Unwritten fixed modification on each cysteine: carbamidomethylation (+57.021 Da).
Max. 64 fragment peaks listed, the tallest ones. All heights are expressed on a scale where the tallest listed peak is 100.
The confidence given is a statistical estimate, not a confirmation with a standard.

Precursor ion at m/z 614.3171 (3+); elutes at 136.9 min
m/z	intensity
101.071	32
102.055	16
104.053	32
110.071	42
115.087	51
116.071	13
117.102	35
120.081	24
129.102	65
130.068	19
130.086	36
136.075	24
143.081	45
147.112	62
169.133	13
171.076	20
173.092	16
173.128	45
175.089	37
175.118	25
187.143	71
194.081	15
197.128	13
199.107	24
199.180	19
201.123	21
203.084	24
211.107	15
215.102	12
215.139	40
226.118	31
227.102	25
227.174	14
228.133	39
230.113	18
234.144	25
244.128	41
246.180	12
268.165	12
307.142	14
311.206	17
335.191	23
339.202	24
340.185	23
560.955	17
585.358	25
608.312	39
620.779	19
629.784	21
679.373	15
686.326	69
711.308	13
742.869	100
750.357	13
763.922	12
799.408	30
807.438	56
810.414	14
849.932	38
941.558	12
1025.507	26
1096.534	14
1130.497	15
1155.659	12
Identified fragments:
147.112	y(1) +K
234.144	y(2) +S
335.191	y(3) +T
750.357	y(7)
1130.497	y(10) +NEH
629.784	y(11)(2+) +Q
686.326	y(12)(2+) +L
742.869	y(13)(2+) +L
799.408	y(14)(2+) +L
849.932	y(15)(2+) +T
143.081	b(2) +AA
244.128	b(3) +T
129.102	y(1)-H2O
130.086	y(1)-NH3
620.779	y(11)-H2O(2+)
226.118	b(3)-H2O
339.202	b(4)-H2O
115.087	a(2)
608.312	prec-H2O(3+)
173.092	int(AT)
173.128	int(VT-CO)
187.143	int(TL-CO)
197.128	int(TL-H2O)
199.180	int(LL-CO)
201.123	int(VT)
215.102	int(DV)
215.139	int(TL)
227.174	int(LL)
101.071	Imm-Q
102.055	Imm-E
110.071	Imm-H
Likeliest peptide: AATLLLQNEHNSDVTSK
Match probability: 99%
Mass error: -1.7 ppm
Share of listed intensity explained: 61%
Cleavages seen: 10 of 16
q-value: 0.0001
Measured neutral mass: 1839.929 Da
Order not shown by the fragments: N8-H10, N11-V14
Apparently also in the isolation window: MAGSAMYELVR (2+, m/z 614.30): y(1) 175.118, b(2) 203.084, y(5) 679.373, y(6) 810.414, y(9) 1025.507, y(10) 1096.534

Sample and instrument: Organism: Brugia malayi. Conditions of this sample: material: whole worms; time: adult male; treatment: PNGase F deglycosylation in 18O water; extract: total tryptic peptides (no enrichment). Proteolysis was carried out with trypsin. Spectra from Q Exactive.